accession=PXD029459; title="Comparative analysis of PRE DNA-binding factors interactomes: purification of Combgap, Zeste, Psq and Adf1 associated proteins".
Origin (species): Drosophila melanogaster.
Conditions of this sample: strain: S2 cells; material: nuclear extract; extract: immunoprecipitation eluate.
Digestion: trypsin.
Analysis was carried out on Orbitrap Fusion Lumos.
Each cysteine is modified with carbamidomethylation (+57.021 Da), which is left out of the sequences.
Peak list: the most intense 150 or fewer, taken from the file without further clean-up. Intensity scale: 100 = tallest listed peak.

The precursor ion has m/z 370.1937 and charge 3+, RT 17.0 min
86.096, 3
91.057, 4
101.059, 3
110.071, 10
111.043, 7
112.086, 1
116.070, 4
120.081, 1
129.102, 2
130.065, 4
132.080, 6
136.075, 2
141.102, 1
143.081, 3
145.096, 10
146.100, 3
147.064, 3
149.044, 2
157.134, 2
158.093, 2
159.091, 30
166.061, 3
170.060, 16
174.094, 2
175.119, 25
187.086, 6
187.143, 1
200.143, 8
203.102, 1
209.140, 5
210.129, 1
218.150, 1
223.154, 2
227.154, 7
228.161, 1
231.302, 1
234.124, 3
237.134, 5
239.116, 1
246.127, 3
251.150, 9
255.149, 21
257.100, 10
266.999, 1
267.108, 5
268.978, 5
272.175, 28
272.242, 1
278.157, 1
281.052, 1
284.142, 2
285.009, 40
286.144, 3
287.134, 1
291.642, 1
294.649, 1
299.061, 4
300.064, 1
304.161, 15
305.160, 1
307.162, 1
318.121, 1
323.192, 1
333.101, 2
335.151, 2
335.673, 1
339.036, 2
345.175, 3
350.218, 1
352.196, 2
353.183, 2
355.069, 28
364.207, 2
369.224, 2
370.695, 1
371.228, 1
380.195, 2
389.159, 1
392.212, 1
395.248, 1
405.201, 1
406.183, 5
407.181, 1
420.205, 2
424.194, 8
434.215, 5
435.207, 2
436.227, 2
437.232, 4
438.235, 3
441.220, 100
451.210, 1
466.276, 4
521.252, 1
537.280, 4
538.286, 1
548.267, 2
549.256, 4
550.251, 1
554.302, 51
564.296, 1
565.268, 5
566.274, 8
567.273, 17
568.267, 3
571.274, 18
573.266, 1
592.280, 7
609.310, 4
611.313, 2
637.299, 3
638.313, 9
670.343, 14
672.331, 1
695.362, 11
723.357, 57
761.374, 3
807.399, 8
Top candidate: STLHVHVCR, probability 90%
Modifications: only the fixed ones
Formula: C46H77N17O13S
Monoisotopic mass: 1107.5607 Da
Error: -1.3 ppm
Share of listed intensity explained: 12%
Bond coverage: 6 of 8
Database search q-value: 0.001
Order taken from the database: S1-L3
Interpreted peaks:
86.096  imm L/I
110.071  imm H
112.086  imm R-NH3
158.093  y1-NH3
175.119  y1
286.144  y4^2+
318.121  y2-NH3
335.151  y2
335.673  y5^2+
434.215  y3
571.274  y4
670.343  y5
807.399  y6